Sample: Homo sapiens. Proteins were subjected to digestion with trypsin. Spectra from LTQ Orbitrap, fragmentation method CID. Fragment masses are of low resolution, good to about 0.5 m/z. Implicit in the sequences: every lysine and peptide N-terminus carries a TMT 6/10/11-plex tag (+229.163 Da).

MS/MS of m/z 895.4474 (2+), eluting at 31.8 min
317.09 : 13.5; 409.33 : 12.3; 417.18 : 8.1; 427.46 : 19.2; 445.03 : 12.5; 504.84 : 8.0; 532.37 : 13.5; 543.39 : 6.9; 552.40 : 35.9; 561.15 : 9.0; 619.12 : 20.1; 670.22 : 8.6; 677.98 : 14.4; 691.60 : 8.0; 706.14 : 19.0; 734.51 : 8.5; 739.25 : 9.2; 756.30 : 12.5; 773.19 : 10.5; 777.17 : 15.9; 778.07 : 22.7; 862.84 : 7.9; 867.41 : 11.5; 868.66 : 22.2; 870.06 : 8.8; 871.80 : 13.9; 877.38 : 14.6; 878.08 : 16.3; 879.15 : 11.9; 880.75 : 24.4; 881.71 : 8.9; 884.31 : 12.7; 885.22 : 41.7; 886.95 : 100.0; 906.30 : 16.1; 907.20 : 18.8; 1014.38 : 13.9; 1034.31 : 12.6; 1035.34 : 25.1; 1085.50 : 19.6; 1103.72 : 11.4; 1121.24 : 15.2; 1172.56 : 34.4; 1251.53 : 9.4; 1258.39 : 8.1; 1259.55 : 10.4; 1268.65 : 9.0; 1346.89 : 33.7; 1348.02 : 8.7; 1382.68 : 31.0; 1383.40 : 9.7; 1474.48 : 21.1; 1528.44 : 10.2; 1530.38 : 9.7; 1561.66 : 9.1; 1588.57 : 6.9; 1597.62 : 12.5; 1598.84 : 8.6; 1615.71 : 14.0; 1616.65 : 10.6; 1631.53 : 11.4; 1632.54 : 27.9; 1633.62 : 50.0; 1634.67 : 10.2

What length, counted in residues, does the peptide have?
Length: 14 residues.

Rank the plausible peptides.
SQSSSAEQSFLFSR
Reliability: confident

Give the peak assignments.
b4 619.12
b5 706.14
b7 906.30
b6 777.17
b9 1121.24
b13 1615.71
b1 317.09
y7 884.31
b8 1034.31
b2 445.03
b13-H2O 1597.62
y6 756.30
b13 M+1 1616.65
b12 1528.44
y6-NH3 739.25
a2 417.18
y11 1258.39

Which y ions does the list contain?
y6, y7 and y11.